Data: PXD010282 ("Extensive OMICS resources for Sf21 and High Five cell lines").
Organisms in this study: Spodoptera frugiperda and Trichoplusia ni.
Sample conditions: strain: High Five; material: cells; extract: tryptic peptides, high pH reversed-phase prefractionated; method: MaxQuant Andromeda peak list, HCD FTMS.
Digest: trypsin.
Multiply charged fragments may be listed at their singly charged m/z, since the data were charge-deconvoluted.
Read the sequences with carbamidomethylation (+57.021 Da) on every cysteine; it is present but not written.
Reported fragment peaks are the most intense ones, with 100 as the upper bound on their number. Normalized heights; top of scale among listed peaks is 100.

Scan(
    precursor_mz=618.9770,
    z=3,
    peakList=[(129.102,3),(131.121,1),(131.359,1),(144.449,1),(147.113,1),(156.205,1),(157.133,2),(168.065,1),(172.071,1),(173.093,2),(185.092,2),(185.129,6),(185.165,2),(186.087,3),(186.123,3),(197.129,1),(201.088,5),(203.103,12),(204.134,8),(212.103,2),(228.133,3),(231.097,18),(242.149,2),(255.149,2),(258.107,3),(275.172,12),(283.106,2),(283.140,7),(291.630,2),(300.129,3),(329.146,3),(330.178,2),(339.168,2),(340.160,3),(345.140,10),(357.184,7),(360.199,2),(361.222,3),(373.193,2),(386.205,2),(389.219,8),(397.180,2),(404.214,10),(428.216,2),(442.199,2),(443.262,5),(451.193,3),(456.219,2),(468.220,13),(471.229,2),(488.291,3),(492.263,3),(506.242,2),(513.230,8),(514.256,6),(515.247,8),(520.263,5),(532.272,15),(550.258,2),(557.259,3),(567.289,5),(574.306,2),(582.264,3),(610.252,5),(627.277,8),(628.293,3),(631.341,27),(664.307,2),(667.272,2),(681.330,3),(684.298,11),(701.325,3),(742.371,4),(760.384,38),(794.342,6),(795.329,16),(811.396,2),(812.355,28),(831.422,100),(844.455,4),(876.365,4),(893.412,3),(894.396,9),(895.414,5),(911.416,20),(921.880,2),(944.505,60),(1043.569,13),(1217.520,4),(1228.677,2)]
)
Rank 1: TENPANGQVIAEVQEAGK
Match probability: 0.99
Molecular formula: C77H127N23O30; Calculated mass: 1853.9119 Da; Error: -1.5 ppm; Protein match: aldehyde dehydrogenase (NAD(+)) (LOC113503573, A0A7E5WMP6); Location: 50-67; Protein's organism: Trichoplusia ni
Interpreted peaks: 129.102 (y1-H2O) | 147.113 (y1) | 157.133 (internal IA-CO) | 172.071 (internal NG) | 173.093 (internal AE-CO) | 185.129 (internal IA) | 186.087 (internal AN) | 186.123 (y2-H2O) | 201.088 (internal AE) | 203.103 (a2) | 204.134 (y2) | 212.103 (internal NP) | 228.133 (internal QV) | 231.097 (b2) | 258.107 (internal QE) | 275.172 (y3) | 283.140 (internal NPA) | 300.129 (internal NGQ) | 329.146 (internal QEA) | 340.160 (internal PANG) | 345.140 (b3) | 386.205 (y4-H2O) | 397.180 (internal NPAN) | 404.214 (y4) | 428.216 (internal AEVQ) | 442.199 (b4) | 468.220 (internal PANGQ) | 513.230 (b5) | 515.247 (y5-NH3) | 532.272 (y5) | 567.289 (internal PANGQV) | 610.252 (b6-NH3) | 627.277 (b6) | 631.341 (y6) | 667.272 (b7-NH3) | 684.298 (b7) | 742.371 (y7-H2O) | 760.384 (y7) | 794.342 (b8-H2O) | 795.329 (b8-NH3) | 812.355 (b8) | 831.422 (y8) | 893.412 (b9-H2O) | 894.396 (b9-NH3) | 911.416 (b9) | 944.505 (y9) | 1043.569 (y10)